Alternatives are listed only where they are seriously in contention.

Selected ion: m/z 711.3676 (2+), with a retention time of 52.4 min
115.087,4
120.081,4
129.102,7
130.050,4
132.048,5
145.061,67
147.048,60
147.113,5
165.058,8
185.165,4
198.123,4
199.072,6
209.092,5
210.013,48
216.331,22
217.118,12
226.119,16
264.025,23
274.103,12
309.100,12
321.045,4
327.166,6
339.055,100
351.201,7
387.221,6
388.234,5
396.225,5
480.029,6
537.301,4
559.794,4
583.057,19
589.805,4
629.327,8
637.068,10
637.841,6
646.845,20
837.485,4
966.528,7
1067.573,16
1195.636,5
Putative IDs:
1. [+42.0106]-SPQTETKASVGFK, 99%
Modified residues: acetylation on the N-terminus
Formula: C62H100N16O22
Monoisotopic mass: 1420.7198 Da
Precursor error: +0.6 ppm
Intensity explained: 18%
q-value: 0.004
Ion assignments:
115.087,4 "unassigned"
120.081,4 "F immonium"
129.102,7 "y1-H2O"
130.050,4 "b1"
132.048,5 "unassigned"
145.061,67 "unassigned"
147.048,60 "unassigned"
147.113,5 "y1"
165.058,8 "unassigned"
185.165,4 "unassigned"
198.123,4 "unassigned"
199.072,6 "unassigned"
209.092,5 "b2-H2O"
210.013,48 "unassigned"
216.331,22 "unassigned"
217.118,12 "unassigned"
226.119,16 "unassigned"
264.025,23 "unassigned"
274.103,12 "unassigned"
309.100,12 "unassigned"
321.045,4 "unassigned"
327.166,6 "a3"
339.055,100 "unassigned"
351.201,7 "y3"
387.221,6 "unassigned"
388.234,5 "unassigned"
396.225,5 "unassigned"
480.029,6 "unassigned"
537.301,4 "y5"
559.794,4 "unassigned"
583.057,19 "unassigned"
589.805,4 "y11-NH3++"
629.327,8 "unassigned"
637.068,10 "unassigned"
637.841,6 "y12-H2O++"
646.845,20 "y12++"
837.485,4 "y8"
966.528,7 "y9"
1067.573,16 "y10"
1195.636,5 "y11"

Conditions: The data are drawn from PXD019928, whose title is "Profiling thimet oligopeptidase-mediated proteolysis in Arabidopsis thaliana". The sample under study is from Arabidopsis thaliana. Conditions of this sample: strain: Col-0; material: leaf (rosette); time: 6 weeks; extract: TCA/acetone extract, SCX peptide enrichment. Cleavage enzyme: trypsin. The measurements were made on Q Exactive HF-X.